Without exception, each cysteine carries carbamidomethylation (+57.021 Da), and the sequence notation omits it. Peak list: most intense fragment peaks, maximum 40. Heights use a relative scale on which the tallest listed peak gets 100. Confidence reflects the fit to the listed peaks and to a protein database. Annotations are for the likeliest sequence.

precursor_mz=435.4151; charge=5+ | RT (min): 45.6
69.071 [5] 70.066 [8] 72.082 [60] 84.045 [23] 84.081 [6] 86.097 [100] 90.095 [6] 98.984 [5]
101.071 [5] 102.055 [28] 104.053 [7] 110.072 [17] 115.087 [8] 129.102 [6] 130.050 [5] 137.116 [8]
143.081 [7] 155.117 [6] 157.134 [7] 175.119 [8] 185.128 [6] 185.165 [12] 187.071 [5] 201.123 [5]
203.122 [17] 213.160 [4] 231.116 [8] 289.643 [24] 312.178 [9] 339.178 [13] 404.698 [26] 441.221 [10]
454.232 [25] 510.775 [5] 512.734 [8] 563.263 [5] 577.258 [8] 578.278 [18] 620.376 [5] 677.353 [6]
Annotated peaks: 72.08 imm. V, 84.05 imm. E-H2O, 84.08 imm. K-NH3, 86.10 imm. L/I, 102.06 imm. E, 104.05 imm. M, 110.07 imm. H, 175.12 y1, 185.17 internal IV-CO, 187.07 internal EG, 203.12 internal VM-CO, 213.16 internal IV, 231.12 internal VM, 289.64 y4²⁺, 312.18 y2, 339.18 y5²⁺, 404.70 y6²⁺, 441.22 y3, 454.23 y7²⁺, 510.78 y8²⁺, 512.73 b9²⁺, 577.26 b10²⁺, 578.28 y4, 677.35 y5
Peptide call: NTHKVEEEGEIVMVHEHR
Certainty: 99%
Alternatives: none
PTMs: none
Monoisotopic mass: 2172.0382 Da
Precursor error: +0.4 ppm
Explained intensity: 82%
Bond coverage: 9 of 17
From protein: Rap guanine nucleotide exchange factor 6 (RAPGEF6, Q8TEU7)
Residues: 386-403

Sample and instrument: Organism: Homo sapiens. Experimental condition: strain: U2OS; material: cells; method: SILAC labelling, Q Exactive. For digestion, trypsin was used. Which fragmentation method? HCD.